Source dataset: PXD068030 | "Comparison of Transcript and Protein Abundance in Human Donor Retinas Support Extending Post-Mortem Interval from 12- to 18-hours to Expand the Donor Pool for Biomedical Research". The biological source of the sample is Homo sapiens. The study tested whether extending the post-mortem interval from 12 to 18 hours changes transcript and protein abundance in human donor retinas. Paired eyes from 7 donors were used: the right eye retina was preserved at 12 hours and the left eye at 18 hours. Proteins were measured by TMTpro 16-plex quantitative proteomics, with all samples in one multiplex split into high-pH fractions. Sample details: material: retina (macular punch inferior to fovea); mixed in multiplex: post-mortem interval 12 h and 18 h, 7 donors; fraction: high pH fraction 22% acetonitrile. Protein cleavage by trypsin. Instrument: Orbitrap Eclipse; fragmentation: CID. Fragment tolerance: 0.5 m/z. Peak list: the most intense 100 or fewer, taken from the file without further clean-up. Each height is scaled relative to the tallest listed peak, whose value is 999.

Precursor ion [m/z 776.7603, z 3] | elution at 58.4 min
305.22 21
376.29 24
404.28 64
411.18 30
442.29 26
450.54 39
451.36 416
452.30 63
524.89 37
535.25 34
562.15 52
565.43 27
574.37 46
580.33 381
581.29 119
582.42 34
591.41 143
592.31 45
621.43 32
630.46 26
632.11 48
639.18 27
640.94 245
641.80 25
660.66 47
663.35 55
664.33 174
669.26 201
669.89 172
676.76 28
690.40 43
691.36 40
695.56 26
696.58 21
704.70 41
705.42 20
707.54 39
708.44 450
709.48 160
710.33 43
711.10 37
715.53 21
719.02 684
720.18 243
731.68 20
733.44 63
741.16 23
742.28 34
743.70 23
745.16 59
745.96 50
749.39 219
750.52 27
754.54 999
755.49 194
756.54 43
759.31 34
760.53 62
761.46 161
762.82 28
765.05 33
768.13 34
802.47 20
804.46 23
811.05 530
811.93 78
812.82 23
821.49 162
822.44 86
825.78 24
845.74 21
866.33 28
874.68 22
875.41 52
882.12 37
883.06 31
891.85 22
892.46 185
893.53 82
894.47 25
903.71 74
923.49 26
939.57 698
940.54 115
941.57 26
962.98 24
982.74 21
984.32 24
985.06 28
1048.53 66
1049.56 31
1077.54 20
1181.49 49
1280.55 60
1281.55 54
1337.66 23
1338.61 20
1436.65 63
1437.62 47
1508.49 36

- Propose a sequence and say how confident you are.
  * [+304.2071]-VYQNENEVGVAIQEK[+304.2071] - very high

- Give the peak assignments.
  a1: 376.29
b1: 404.28
y1: 451.36
y1 isotope: 452.30
y7++: 524.89
y8++: 574.37
y2: 580.33
y2 isotope: 581.29
b7++: 591.41
b8++: 640.94
b9++: 669.26
y3-H2O: 690.40
y3: 708.44
y3 isotope: 709.48
b10++: 719.02
b11++: 754.54
y11++: 760.53
y4-NH3: 804.46
b12++: 811.05
y4: 821.49
y4 isotope: 822.44
y5: 892.46
y5 isotope: 893.53
b14++: 939.57
y14++: 962.98
y7: 1048.53
y7 isotope: 1049.56
b7: 1181.49
b8: 1280.55
b8 isotope: 1281.55
b9: 1337.66
b9 isotope: 1338.61
b10: 1436.65
b10 isotope: 1437.62

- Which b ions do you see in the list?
  b1, b7, b8, b9, b10, b11, b12 and b14.

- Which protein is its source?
  Aldo-keto reductase family 1 member B1 (AKR1B1, P15121), residues 48 to 62.

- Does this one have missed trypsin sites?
  There are none.